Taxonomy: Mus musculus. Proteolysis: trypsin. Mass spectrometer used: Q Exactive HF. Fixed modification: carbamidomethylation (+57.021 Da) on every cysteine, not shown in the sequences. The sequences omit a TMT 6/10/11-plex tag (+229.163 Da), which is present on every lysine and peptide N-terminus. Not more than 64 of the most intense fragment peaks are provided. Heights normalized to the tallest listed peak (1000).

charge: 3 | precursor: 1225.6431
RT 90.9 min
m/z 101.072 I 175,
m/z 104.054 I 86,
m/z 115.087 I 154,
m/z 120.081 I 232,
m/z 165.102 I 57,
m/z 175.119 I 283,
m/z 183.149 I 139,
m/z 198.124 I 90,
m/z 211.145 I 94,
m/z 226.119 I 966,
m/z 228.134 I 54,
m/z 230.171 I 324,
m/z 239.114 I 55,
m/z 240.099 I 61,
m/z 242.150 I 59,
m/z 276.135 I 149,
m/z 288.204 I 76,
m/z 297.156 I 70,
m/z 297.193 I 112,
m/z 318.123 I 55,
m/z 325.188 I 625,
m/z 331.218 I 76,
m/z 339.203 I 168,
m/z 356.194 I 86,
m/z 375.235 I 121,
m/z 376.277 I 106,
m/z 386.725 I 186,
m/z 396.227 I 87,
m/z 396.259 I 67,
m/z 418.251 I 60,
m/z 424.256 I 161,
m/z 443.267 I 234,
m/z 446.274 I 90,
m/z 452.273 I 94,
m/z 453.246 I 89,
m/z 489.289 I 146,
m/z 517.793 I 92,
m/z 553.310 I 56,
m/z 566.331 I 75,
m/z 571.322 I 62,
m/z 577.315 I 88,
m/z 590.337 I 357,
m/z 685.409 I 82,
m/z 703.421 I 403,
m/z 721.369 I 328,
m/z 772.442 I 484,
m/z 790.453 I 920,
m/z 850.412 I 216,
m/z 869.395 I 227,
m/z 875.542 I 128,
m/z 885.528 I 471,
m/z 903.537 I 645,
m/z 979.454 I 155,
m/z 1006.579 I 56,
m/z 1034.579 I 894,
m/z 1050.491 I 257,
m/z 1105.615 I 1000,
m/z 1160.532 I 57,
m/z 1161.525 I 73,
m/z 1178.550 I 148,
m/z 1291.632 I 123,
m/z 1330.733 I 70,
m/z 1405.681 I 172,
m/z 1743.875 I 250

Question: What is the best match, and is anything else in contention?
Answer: TSATLSIMAPQVVFQQPLQNLQAEEGSMASLR
Posterior probability: 0.99

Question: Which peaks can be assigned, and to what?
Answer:
ion	m/z
Q immonium	101.072
M immonium	104.054
F immonium	120.081
y_1	175.119
internal PL-CO	183.149
internal PQ-CO	198.124
internal PL	211.145
internal PQ	226.119
internal QV	228.134
tag ion	230.171
internal LQ	242.150
internal FQ	276.135
y_2	288.204
internal APQ	297.156
internal PQV	325.188
b_1	331.218
internal QPL	339.203
internal LQN	356.194
y_3	375.235
internal APQV	396.227
b_2	418.251
internal PQVV	424.256
y_4	446.274
internal PLQN	453.246
b_3	489.289
internal PLQNL	566.331
internal PQVVF	571.322
y_5	577.315
b_4	590.337
b_5-H2O	685.409
b_5	703.421
y_7	721.369
b_6-H2O	772.442
b_6	790.453
y_8	850.412
a_7	875.542
b_7-H2O	885.528
b_7	903.537
y_9	979.454
a_8	1006.579
b_8	1034.579
y_10	1050.491
b_9	1105.615
y_11-H2O	1160.532
y_11-NH3	1161.525
y_11	1178.550
y_12	1291.632
b_11	1330.733
y_13	1405.681
y_16	1743.875

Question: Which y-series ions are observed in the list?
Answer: y1, y2, y3, y4, y5, y7, y8, y9, y10, y11, y12, y13 and y16.